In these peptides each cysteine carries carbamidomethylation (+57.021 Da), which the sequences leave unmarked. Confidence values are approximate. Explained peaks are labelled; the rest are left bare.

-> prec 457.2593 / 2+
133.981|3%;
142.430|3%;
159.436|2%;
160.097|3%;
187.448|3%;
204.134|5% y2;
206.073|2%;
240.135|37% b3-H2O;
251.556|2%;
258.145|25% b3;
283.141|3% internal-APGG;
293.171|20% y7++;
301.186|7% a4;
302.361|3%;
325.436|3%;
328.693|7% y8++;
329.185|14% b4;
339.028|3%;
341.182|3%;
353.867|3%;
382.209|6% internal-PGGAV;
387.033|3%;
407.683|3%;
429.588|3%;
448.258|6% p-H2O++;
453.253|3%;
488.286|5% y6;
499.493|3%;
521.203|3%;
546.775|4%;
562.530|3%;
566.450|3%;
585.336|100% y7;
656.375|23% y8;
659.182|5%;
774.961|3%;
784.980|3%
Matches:
1) GSLAPGGAVGK (confidence 0.80)
Precursor neutral mass: 912.504 Da

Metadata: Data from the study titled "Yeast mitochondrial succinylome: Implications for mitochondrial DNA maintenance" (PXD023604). The sample is from Saccharomyces cerevisiae. Sample details: material: mitochondria (mitoplasts); genotype: wild type; extract: anti-succinyllysine enrichment. Protein digestion was performed with trypsin. Instrument: LTQ Orbitrap Elite, HCD.